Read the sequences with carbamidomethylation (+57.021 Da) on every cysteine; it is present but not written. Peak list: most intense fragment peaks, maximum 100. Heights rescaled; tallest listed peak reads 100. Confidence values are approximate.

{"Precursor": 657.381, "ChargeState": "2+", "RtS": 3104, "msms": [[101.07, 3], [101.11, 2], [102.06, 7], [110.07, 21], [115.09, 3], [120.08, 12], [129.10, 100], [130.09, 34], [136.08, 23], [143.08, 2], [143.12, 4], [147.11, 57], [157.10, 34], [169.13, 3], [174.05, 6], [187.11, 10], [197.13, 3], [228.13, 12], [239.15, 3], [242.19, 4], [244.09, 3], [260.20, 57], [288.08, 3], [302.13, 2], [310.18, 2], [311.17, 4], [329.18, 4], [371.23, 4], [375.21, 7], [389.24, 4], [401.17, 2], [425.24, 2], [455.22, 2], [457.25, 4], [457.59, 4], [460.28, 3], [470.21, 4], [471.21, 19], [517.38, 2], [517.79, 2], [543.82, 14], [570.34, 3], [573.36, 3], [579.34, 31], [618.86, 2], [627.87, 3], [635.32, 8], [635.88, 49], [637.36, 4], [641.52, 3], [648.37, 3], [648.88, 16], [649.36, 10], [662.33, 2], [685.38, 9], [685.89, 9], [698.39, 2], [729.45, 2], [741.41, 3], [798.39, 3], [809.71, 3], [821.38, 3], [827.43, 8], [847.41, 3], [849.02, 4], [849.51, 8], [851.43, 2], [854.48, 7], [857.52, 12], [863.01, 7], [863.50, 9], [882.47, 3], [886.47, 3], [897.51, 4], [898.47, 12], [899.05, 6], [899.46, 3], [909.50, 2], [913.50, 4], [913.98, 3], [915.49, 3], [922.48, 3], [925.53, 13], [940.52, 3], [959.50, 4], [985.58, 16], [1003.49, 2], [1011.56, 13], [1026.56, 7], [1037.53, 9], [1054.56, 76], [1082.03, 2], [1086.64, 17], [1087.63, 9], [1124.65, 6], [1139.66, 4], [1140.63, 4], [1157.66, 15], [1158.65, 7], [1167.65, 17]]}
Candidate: (+43.01)-IATQQRLAELK - 0.99
Calculated monoisotopic mass: 1312.7463 Da; Cleavages seen: 9 of 10; Precursor neutral mass: 1312.747 Da
Labelled peaks: 147.11 -> y(1); 260.20 -> y(2); 389.24 -> y(3); 460.28 -> y(4); 573.36 -> y(5); 857.52 -> y(7); 985.58 -> y(8); 1086.64 -> y(9); 543.82 -> y(9)++; 1157.66 -> y(10); 579.34 -> y(10)++; 157.10 -> b(1); 228.13 -> b(2); 329.18 -> b(3); 741.41 -> b(6); 854.48 -> b(7); 925.53 -> b(8); 1054.56 -> b(9); 1167.65 -> b(10); 130.09 -> y(1)-NH3; 242.19 -> y(2)-H2O; 371.23 -> y(3)-H2O; 1139.66 -> y(10)-H2O; 1140.63 -> y(10)-NH3; 311.17 -> b(3)-H2O; 1037.53 -> b(9)-NH3; 129.10 -> a(1); 648.37 -> prec-H2O++; 101.07 -> imm. Q; 101.11 -> imm. K; 102.06 -> imm. E

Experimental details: The sample analysed here came from Homo sapiens. Sample conditions: strain: U2OS; treatment: hydroxyurea; time: 2 h; extract: His10-SUMO-2 conjugate purification (denaturing). The peptides result from digestion with trypsin. Fragmentation by HCD.